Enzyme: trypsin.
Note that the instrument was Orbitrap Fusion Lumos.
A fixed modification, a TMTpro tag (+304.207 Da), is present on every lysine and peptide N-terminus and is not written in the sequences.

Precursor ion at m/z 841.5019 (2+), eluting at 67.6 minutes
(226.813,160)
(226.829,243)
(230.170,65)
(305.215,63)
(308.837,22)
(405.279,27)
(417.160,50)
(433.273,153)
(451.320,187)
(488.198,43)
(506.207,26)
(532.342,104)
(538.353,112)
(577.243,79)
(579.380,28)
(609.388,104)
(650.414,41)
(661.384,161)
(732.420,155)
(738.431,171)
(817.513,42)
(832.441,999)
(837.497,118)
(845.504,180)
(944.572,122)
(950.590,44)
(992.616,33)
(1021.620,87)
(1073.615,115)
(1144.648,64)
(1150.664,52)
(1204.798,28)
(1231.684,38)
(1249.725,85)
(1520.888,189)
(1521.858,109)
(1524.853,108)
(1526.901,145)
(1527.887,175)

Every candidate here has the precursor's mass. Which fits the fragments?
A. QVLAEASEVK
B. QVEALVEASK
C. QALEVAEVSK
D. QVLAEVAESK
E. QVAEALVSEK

It's B: QVEALVEASK. Match counts for b and y ions: 8 for A, 18 for B, 8 for C, 12 for D and 8 for E.

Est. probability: 99%
Assignments: intact tag 305.215 | a(1) 405.279 | b(1) 433.273 | y(1) 451.320 | b(2) 532.342 | y(2) 538.353 | y(3) 609.388 | b(3) 661.384 | b(4) 732.420 | y(4) 738.431 | a(5) 817.513 | y(5) 837.497 | b(5) 845.504 | b(6) 944.572 | y(6) 950.590 | y(7) 1021.620 | b(7) 1073.615 | b(8) 1144.648 | y(8) 1150.664 | b(9) 1231.684 | y(9) 1249.725